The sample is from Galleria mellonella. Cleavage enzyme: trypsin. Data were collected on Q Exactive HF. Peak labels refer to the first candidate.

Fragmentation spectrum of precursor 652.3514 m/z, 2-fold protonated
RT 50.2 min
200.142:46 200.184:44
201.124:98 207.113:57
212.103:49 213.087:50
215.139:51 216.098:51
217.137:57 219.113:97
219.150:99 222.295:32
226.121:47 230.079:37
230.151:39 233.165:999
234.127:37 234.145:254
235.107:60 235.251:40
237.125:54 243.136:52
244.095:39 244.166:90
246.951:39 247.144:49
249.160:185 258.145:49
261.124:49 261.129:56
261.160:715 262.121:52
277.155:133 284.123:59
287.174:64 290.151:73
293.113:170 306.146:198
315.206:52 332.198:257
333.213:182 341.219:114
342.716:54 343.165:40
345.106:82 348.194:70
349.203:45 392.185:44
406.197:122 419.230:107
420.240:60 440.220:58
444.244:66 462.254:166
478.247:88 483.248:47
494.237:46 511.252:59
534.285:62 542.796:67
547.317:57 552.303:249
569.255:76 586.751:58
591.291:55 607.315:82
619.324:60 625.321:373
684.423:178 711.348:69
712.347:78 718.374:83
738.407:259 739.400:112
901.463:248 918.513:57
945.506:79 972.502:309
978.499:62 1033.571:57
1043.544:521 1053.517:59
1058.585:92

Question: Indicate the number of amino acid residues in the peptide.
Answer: 11 residues long.

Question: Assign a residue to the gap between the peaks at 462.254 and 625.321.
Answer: Peak-to-peak difference 163.067; matches tyrosine (Y), residue mass 163.063.

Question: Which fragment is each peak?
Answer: 234.145 = y2, 333.213 = y3, 462.254 = y4, 625.321 = y5, 738.407 = y6, 901.463 = y7, 972.502 = y8, 1043.544 = y9, 261.160 = b2, 332.198 = b3, 315.206 = y3-H2O, 444.244 = y4-H2O, 607.315 = y5-H2O, 478.247 = y8-NH3²⁺, 233.165 = a2, 207.113 = internal-AY-CO, 219.113 = internal-FA, 235.107 = internal-AY, 249.160 = internal-YL-CO, 277.155 = internal-YL, 290.151 = internal-FAA, 293.113 = internal-YE, 306.146 = internal-AAY, 348.194 = internal-AYL, 392.185 = internal-YEV, 406.197 = internal-LYE, 419.230 = internal-AAYL, 440.220 = internal-YLY, 511.252 = internal-AYLY

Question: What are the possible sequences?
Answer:
1) LFAAYLYEVSK [99%]

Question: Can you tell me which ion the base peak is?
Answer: The peak at m/z 233.165 is the ion a2, which here means the first 2 residues (LF), charge 1+, minus CO.

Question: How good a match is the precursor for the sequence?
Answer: Using the theoretical m/z of 652.3503, one obtains an error of +1.7 ppm.